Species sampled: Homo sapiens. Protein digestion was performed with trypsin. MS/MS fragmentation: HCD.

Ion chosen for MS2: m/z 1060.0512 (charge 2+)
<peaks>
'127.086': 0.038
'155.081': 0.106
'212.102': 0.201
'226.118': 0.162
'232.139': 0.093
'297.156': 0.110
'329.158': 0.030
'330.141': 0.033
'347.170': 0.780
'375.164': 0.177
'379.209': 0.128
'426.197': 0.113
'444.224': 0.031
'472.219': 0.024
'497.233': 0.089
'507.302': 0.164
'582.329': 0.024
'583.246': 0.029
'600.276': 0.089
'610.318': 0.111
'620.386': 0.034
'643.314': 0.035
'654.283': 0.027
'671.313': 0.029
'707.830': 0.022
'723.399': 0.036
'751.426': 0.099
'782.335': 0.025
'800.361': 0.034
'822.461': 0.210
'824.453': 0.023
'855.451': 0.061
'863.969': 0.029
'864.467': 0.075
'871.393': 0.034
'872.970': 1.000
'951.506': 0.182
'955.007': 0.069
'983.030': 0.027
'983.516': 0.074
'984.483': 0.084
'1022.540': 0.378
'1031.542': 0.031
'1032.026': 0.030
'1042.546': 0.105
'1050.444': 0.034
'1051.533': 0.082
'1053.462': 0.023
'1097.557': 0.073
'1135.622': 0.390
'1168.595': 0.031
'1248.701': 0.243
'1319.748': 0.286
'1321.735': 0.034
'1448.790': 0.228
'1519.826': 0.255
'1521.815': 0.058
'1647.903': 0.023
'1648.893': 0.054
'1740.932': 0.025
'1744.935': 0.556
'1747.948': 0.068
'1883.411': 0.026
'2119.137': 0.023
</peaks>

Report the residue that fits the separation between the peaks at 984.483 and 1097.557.
Taking the difference yields 113.074, in agreement with leucine or isoleucine (L/I), residue mass 113.084.

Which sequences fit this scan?
GPGYPQAEALLAEAMLKFGR (very strong, 99%)

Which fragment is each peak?
127.09 -> a2 | 155.08 -> b2 | 212.10 -> b3 | 226.12 -> int. PQ | 232.14 -> y2 | 297.16 -> int. PQA | 347.17 -> a4 | 375.16 -> b4 | 379.21 -> y3 | 426.20 -> int. PQAE | 444.22 -> a5 | 472.22 -> b5 | 497.23 -> int. PQAEA | 507.30 -> y4 | 583.25 -> b6-17 | 600.28 -> b6 | 610.32 -> int. PQAEAL | 620.39 -> y5 | 643.31 -> a7 | 654.28 -> b7-17 | 671.31 -> b7 | 751.43 -> y6 | 782.34 -> b8-18 | 800.36 -> b8 | 822.46 -> y7 | 824.45 -> y15^2 | 863.97 -> y16-18^2 | 864.47 -> y16-17^2 | 871.39 -> b9 | 872.97 -> y16^2 | 951.51 -> y8 | 984.48 -> b10 | 1022.54 -> y9 | 1031.54 -> y19^2 | 1051.53 -> precursor-17^2 | 1097.56 -> b11 | 1135.62 -> y10 | 1168.60 -> b12 | 1248.70 -> y11 | 1319.75 -> y12 | 1448.79 -> y13 | 1519.83 -> y14 | 1647.90 -> y15 | 1744.94 -> y16

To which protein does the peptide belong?
Endophilin-A1 (SH3GL2, Q99962), residues 83 to 102.

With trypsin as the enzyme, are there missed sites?
Cleavage did not occur after K17; the total is 1.

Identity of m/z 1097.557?
Peak m/z 1097.557 -> b11: the first 11 residues (GPGYPQAEALL), charge 1+.